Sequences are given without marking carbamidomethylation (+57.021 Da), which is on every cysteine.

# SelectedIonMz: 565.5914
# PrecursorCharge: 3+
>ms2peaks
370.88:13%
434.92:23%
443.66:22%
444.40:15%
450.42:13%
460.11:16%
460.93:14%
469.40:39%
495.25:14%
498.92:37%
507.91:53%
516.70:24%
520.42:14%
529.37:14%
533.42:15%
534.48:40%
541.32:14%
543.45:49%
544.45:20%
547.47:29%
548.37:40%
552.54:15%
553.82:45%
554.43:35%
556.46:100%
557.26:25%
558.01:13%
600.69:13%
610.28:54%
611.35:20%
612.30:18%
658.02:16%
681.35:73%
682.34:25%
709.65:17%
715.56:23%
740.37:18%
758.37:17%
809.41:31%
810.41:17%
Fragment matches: y_4+ 495.25; y_5+ 610.28; y_6+ 681.35; y_7+ 809.41; y_8++ 469.40; y_9++ 533.42; b_7+ 758.37; b_8++ 443.66; b_9++ 507.91; b_10++ 543.45; b_5-H2O+ 541.32; b_7-H2O++ 370.88; y_5+ isotope 611.35; y_6+ isotope 682.34; y_7+ isotope 810.41
Possible sequences:
  EKADDAQQQADANYK (99%)
Molecular formula: C69H107N21O29
Theoretical neutral mass: 1693.7544 Da
Intensity explained: 42%
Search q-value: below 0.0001
Precursor neutral mass: 1693.752 Da

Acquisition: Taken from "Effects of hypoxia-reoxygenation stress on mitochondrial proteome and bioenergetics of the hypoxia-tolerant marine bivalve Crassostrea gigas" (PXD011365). Sample origin: Magallana gigas. Sample conditions: material: gill mitochondria; extract: phosphoprotein-enriched mitochondrial proteins. The proteins had been digested by trypsin. Fragments were measured at unit resolution, so match them within 0.5 m/z.